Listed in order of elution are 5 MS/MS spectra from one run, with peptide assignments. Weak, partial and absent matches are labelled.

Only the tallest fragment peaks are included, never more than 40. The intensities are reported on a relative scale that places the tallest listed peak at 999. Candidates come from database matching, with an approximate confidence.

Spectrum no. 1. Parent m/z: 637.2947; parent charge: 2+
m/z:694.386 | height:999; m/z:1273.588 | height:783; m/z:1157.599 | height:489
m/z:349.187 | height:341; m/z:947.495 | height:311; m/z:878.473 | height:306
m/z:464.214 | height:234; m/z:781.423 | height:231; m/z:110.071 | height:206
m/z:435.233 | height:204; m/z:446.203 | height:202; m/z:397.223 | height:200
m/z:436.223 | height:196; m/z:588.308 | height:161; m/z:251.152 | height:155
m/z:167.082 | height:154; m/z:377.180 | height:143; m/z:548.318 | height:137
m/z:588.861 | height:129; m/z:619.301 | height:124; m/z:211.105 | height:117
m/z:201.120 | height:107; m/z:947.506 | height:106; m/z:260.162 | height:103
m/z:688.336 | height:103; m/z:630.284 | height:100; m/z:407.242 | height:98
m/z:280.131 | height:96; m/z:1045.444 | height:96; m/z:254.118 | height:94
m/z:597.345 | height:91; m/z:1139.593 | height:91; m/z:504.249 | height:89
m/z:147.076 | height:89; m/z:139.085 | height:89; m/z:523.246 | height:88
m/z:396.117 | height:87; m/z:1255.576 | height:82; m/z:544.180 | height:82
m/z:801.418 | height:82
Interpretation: EVS[+79.9663]PSPSLHIQ - very strong
What each peak is:
m/z:694.386 | height:999 | annotation:y6; m/z:1273.588 | height:783 | annotation:precursor; m/z:1157.599 | height:489 | annotation:?
m/z:349.187 | height:341 | annotation:?; m/z:947.495 | height:311 | annotation:y9-H3PO4; m/z:878.473 | height:306 | annotation:y8
m/z:464.214 | height:234 | annotation:?; m/z:781.423 | height:231 | annotation:y7; m/z:110.071 | height:206 | annotation:immonium H
m/z:435.233 | height:204 | annotation:?; m/z:446.203 | height:202 | annotation:?; m/z:397.223 | height:200 | annotation:y3
m/z:436.223 | height:196 | annotation:?; m/z:588.308 | height:161 | annotation:precursor-H3PO4²⁺; m/z:251.152 | height:155 | annotation:int. LH
m/z:167.082 | height:154 | annotation:?; m/z:377.180 | height:143 | annotation:?; m/z:548.318 | height:137 | annotation:int. PSLHI
m/z:588.861 | height:129 | annotation:?; m/z:619.301 | height:124 | annotation:?; m/z:211.105 | height:117 | annotation:b2-H2O
m/z:201.120 | height:107 | annotation:a2; m/z:947.506 | height:106 | annotation:?; m/z:260.162 | height:103 | annotation:y2
m/z:688.336 | height:103 | annotation:?; m/z:630.284 | height:100 | annotation:?; m/z:407.242 | height:98 | annotation:?
m/z:280.131 | height:96 | annotation:?; m/z:1045.444 | height:96 | annotation:?; m/z:254.118 | height:94 | annotation:?
m/z:597.345 | height:91 | annotation:y5; m/z:1139.593 | height:91 | annotation:?; m/z:504.249 | height:89 | annotation:?
m/z:147.076 | height:89 | annotation:y1; m/z:139.085 | height:89 | annotation:?; m/z:523.246 | height:88 | annotation:y9²⁺
m/z:396.117 | height:87 | annotation:b3; m/z:1255.576 | height:82 | annotation:?; m/z:544.180 | height:82 | annotation:?
m/z:801.418 | height:82 | annotation:?

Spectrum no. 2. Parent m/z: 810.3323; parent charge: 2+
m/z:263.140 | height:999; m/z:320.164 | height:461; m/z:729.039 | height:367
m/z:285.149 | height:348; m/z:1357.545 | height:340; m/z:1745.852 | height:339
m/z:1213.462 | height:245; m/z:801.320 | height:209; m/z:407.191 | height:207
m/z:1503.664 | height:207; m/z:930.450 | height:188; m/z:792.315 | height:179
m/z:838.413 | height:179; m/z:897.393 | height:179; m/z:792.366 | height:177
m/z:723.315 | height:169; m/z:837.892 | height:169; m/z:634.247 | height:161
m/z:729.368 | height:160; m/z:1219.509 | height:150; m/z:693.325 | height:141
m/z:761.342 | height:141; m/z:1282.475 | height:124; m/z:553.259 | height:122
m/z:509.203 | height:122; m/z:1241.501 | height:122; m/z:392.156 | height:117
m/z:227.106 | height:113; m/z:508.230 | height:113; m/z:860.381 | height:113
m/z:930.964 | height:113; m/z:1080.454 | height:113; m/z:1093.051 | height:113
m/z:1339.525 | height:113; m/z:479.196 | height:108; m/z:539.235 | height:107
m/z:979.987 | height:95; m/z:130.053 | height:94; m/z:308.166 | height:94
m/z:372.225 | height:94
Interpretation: NAVSS[+79.9663]PSSSSQTSGPF - weak; else NAVS[+79.9663]SPSSSSQTSGPF - very weak
The doubt is over which residue is modified.
What each peak is for the leading candidate:
m/z:263.140 | height:999 | annotation:y2; m/z:320.164 | height:461 | annotation:y3; m/z:729.039 | height:367 | annotation:?
m/z:285.149 | height:348 | annotation:?; m/z:1357.545 | height:340 | annotation:b14; m/z:1745.852 | height:339 | annotation:?
m/z:1213.462 | height:245 | annotation:b12; m/z:801.320 | height:209 | annotation:precursor-H2O²⁺; m/z:407.191 | height:207 | annotation:y4
m/z:1503.664 | height:207 | annotation:?; m/z:930.450 | height:188 | annotation:?; m/z:792.315 | height:179 | annotation:?
m/z:838.413 | height:179 | annotation:?; m/z:897.393 | height:179 | annotation:y9; m/z:792.366 | height:177 | annotation:y8-H2O
m/z:723.315 | height:169 | annotation:?; m/z:837.892 | height:169 | annotation:?; m/z:634.247 | height:161 | annotation:?
m/z:729.368 | height:160 | annotation:?; m/z:1219.509 | height:150 | annotation:?; m/z:693.325 | height:141 | annotation:?
m/z:761.342 | height:141 | annotation:precursor-H3PO4²⁺; m/z:1282.475 | height:124 | annotation:b13-H2O; m/z:553.259 | height:122 | annotation:?
m/z:509.203 | height:122 | annotation:?; m/z:1241.501 | height:122 | annotation:?; m/z:392.156 | height:117 | annotation:?
m/z:227.106 | height:113 | annotation:?; m/z:508.230 | height:113 | annotation:?; m/z:860.381 | height:113 | annotation:?
m/z:930.964 | height:113 | annotation:?; m/z:1080.454 | height:113 | annotation:?; m/z:1093.051 | height:113 | annotation:?
m/z:1339.525 | height:113 | annotation:b14-H2O; m/z:479.196 | height:108 | annotation:?; m/z:539.235 | height:107 | annotation:?
m/z:979.987 | height:95 | annotation:?; m/z:130.053 | height:94 | annotation:?; m/z:308.166 | height:94 | annotation:?
m/z:372.225 | height:94 | annotation:?

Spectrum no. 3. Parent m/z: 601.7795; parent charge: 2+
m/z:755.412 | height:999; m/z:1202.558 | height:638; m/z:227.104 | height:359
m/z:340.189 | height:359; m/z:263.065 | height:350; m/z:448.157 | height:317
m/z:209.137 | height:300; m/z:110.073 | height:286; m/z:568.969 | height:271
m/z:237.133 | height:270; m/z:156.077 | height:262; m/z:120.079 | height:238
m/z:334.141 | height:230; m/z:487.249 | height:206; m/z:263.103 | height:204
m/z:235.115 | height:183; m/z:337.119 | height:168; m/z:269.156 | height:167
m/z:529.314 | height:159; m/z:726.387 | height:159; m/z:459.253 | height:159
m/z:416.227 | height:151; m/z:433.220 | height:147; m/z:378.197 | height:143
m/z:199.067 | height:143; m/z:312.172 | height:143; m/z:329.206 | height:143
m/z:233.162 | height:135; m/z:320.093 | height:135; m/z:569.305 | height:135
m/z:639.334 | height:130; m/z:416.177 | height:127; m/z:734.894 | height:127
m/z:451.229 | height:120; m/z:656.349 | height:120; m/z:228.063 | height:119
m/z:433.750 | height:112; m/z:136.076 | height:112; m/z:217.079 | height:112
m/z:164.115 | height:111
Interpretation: M[+15.9949]DGQPELFIH - very strong
What each peak is:
m/z:755.412 | height:999 | annotation:y6; m/z:1202.558 | height:638 | annotation:precursor; m/z:227.104 | height:359 | annotation:?
m/z:340.189 | height:359 | annotation:int. PEL; m/z:263.065 | height:350 | annotation:b2; m/z:448.157 | height:317 | annotation:b4
m/z:209.137 | height:300 | annotation:?; m/z:110.073 | height:286 | annotation:immonium H; m/z:568.969 | height:271 | annotation:?
m/z:237.133 | height:270 | annotation:?; m/z:156.077 | height:262 | annotation:y1; m/z:120.079 | height:238 | annotation:immonium F
m/z:334.141 | height:230 | annotation:?; m/z:487.249 | height:206 | annotation:?; m/z:263.103 | height:204 | annotation:?
m/z:235.115 | height:183 | annotation:?; m/z:337.119 | height:168 | annotation:?; m/z:269.156 | height:167 | annotation:y2
m/z:529.314 | height:159 | annotation:y4; m/z:726.387 | height:159 | annotation:?; m/z:459.253 | height:159 | annotation:?
m/z:416.227 | height:151 | annotation:y3; m/z:433.220 | height:147 | annotation:?; m/z:378.197 | height:143 | annotation:?
m/z:199.067 | height:143 | annotation:?; m/z:312.172 | height:143 | annotation:?; m/z:329.206 | height:143 | annotation:?
m/z:233.162 | height:135 | annotation:?; m/z:320.093 | height:135 | annotation:b3; m/z:569.305 | height:135 | annotation:?
m/z:639.334 | height:130 | annotation:?; m/z:416.177 | height:127 | annotation:?; m/z:734.894 | height:127 | annotation:?
m/z:451.229 | height:120 | annotation:?; m/z:656.349 | height:120 | annotation:?; m/z:228.063 | height:119 | annotation:?
m/z:433.750 | height:112 | annotation:?; m/z:136.076 | height:112 | annotation:?; m/z:217.079 | height:112 | annotation:?
m/z:164.115 | height:111 | annotation:?

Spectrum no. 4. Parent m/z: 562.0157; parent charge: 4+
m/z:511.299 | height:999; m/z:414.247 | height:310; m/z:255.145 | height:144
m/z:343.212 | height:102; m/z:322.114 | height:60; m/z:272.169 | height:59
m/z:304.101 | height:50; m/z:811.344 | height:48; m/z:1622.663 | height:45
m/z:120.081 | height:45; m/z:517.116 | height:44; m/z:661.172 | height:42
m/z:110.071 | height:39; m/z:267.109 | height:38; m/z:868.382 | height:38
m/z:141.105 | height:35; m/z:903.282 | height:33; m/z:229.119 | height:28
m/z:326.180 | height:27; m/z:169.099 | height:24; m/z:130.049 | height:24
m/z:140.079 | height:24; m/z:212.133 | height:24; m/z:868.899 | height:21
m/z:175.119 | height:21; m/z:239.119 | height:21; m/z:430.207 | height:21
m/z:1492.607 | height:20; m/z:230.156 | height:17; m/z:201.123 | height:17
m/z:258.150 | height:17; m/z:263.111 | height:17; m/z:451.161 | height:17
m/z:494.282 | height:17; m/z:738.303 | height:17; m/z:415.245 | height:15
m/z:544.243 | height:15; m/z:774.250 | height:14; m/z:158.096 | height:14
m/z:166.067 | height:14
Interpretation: DC[+305.0682]HELGKFDLTGIPAAPR - weak
What each peak is:
m/z:511.299 | height:999 | annotation:y5; m/z:414.247 | height:310 | annotation:y4; m/z:255.145 | height:144 | annotation:y2-NH3
m/z:343.212 | height:102 | annotation:y3; m/z:322.114 | height:60 | annotation:?; m/z:272.169 | height:59 | annotation:y2
m/z:304.101 | height:50 | annotation:?; m/z:811.344 | height:48 | annotation:b12²⁺; m/z:1622.663 | height:45 | annotation:?
m/z:120.081 | height:45 | annotation:immonium F; m/z:517.116 | height:44 | annotation:?; m/z:661.172 | height:42 | annotation:b3
m/z:110.071 | height:39 | annotation:immonium H; m/z:267.109 | height:38 | annotation:int. HE; m/z:868.382 | height:38 | annotation:?
m/z:141.105 | height:35 | annotation:?; m/z:903.282 | height:33 | annotation:b5; m/z:229.119 | height:28 | annotation:int. DL
m/z:326.180 | height:27 | annotation:y3-NH3; m/z:169.099 | height:24 | annotation:?; m/z:130.049 | height:24 | annotation:?
m/z:140.079 | height:24 | annotation:?; m/z:212.133 | height:24 | annotation:?; m/z:868.899 | height:21 | annotation:?
m/z:175.119 | height:21 | annotation:y1; m/z:239.119 | height:21 | annotation:?; m/z:430.207 | height:21 | annotation:?
m/z:1492.607 | height:20 | annotation:?; m/z:230.156 | height:17 | annotation:?; m/z:201.123 | height:17 | annotation:int. DL-CO
m/z:258.150 | height:17 | annotation:?; m/z:263.111 | height:17 | annotation:?; m/z:451.161 | height:17 | annotation:?
m/z:494.282 | height:17 | annotation:?; m/z:738.303 | height:17 | annotation:?; m/z:415.245 | height:15 | annotation:?
m/z:544.243 | height:15 | annotation:?; m/z:774.250 | height:14 | annotation:?; m/z:158.096 | height:14 | annotation:?
m/z:166.067 | height:14 | annotation:?

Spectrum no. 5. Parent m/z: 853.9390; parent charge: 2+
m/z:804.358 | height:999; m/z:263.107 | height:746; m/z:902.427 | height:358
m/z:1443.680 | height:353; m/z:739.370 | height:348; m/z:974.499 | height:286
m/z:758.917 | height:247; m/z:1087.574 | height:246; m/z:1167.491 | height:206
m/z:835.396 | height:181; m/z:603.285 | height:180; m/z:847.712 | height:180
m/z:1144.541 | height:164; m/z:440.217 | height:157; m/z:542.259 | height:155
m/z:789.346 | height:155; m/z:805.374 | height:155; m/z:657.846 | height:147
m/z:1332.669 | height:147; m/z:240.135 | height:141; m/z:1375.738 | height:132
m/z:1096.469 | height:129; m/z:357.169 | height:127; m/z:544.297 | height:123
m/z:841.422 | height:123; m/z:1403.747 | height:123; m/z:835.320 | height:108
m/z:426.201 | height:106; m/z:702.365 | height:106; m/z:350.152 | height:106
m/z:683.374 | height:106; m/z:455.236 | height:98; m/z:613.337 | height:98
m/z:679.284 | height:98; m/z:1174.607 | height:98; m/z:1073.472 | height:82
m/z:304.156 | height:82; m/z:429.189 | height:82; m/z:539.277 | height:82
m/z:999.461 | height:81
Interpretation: RVQLADQYLSSAALGD - moderate
What each peak is:
m/z:804.358 | height:999 | annotation:?; m/z:263.107 | height:746 | annotation:?; m/z:902.427 | height:358 | annotation:?
m/z:1443.680 | height:353 | annotation:?; m/z:739.370 | height:348 | annotation:?; m/z:974.499 | height:286 | annotation:b8
m/z:758.917 | height:247 | annotation:b14²⁺; m/z:1087.574 | height:246 | annotation:b9; m/z:1167.491 | height:206 | annotation:?
m/z:835.396 | height:181 | annotation:?; m/z:603.285 | height:180 | annotation:?; m/z:847.712 | height:180 | annotation:?
m/z:1144.541 | height:164 | annotation:?; m/z:440.217 | height:157 | annotation:?; m/z:542.259 | height:155 | annotation:?
m/z:789.346 | height:155 | annotation:?; m/z:805.374 | height:155 | annotation:?; m/z:657.846 | height:147 | annotation:b12-H2O²⁺
m/z:1332.669 | height:147 | annotation:b12; m/z:240.135 | height:141 | annotation:?; m/z:1375.738 | height:132 | annotation:?
m/z:1096.469 | height:129 | annotation:?; m/z:357.169 | height:127 | annotation:?; m/z:544.297 | height:123 | annotation:b9²⁺
m/z:841.422 | height:123 | annotation:?; m/z:1403.747 | height:123 | annotation:b13; m/z:835.320 | height:108 | annotation:?
m/z:426.201 | height:106 | annotation:?; m/z:702.365 | height:106 | annotation:b13²⁺; m/z:350.152 | height:106 | annotation:?
m/z:683.374 | height:106 | annotation:b6; m/z:455.236 | height:98 | annotation:?; m/z:613.337 | height:98 | annotation:?
m/z:679.284 | height:98 | annotation:?; m/z:1174.607 | height:98 | annotation:b10; m/z:1073.472 | height:82 | annotation:?
m/z:304.156 | height:82 | annotation:y3; m/z:429.189 | height:82 | annotation:?; m/z:539.277 | height:82 | annotation:?
m/z:999.461 | height:81 | annotation:?

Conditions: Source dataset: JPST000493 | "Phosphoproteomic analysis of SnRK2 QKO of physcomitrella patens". Recorded for this sample: organism: Physcomitrella patens. enzyme=trypsin. Source instrument: TripleTOF 5600.